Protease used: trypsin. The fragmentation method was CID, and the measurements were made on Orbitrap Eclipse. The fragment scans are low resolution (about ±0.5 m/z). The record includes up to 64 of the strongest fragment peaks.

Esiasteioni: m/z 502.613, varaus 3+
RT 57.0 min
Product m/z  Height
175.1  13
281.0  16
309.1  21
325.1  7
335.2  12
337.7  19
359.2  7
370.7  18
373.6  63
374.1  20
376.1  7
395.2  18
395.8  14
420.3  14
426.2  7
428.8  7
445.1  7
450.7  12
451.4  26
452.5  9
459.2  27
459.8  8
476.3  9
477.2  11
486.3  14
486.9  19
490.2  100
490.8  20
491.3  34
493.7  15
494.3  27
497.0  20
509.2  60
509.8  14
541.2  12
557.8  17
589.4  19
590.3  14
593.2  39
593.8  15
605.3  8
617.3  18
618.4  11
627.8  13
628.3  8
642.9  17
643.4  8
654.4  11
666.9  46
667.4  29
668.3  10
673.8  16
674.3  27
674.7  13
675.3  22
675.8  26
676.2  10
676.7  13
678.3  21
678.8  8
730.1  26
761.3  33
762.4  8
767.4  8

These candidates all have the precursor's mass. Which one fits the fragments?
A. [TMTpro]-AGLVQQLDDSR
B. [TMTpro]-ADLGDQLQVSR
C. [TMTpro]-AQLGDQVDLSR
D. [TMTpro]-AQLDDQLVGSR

Candidate C, [TMTpro]-AQLGDQVDLSR. Matched fragment ions of the b and y series: 3 for A, 5 for B, 8 for C and 4 for D.

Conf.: 99%
Ion assignments: 490.2 y4, 509.2 b7 2+, 674.3 b4, 459.2 b6 2+, 589.4 y5 or a3, 395.2 b5 2+, 617.3 b3, 486.3 b2-H2O, 175.1 y1, 476.3 a2, 359.2 y6 2+, 445.1 y8 2+, 376.1 b1